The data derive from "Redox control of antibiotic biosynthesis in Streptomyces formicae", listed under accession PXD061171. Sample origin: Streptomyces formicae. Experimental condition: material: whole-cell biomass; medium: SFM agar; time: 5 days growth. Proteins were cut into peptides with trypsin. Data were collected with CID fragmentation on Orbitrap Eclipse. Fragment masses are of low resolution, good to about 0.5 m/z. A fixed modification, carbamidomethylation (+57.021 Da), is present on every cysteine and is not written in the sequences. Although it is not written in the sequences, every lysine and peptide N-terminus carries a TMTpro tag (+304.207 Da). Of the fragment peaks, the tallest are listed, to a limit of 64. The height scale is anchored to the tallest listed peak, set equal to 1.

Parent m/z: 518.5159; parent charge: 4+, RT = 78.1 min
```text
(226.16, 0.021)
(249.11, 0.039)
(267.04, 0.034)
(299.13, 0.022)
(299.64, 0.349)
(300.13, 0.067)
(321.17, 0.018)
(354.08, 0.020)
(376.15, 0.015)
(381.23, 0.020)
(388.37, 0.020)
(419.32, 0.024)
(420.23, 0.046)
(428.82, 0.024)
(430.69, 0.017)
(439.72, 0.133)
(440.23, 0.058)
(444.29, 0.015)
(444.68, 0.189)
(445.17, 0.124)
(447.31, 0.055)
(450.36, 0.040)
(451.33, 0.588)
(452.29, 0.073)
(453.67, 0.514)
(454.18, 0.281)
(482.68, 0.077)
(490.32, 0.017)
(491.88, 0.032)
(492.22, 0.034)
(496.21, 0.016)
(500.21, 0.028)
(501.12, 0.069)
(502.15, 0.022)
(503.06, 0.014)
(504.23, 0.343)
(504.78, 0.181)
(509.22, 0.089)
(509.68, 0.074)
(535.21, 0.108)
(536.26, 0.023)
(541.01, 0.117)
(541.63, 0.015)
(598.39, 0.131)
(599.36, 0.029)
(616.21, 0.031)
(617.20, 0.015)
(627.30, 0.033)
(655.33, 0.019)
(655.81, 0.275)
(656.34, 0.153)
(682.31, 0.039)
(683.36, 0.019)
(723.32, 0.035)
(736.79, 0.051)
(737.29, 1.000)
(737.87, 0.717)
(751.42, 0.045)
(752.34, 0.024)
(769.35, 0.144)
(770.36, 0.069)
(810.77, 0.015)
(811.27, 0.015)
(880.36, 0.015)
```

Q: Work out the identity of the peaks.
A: {"299.64": "y2^2", "420.23": "b1", "451.33": "y1", "452.29": "y1+i", "453.67": "b5^2", "509.22": "b6-18^2", "535.21": "b2", "536.26": "b2+i", "598.39": "y2", "599.36": "y2+i", "627.30": "b8^2", "655.81": "b9^2", "682.31": "b3", "683.36": "b3+i", "737.29": "b10^2", "751.42": "b4-18", "752.34": "b4-18+i", "769.35": "b4", "770.36": "b4+i"}

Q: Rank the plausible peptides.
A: DDFSHEAFGYFK
Match confidence: secure
Alternatives: none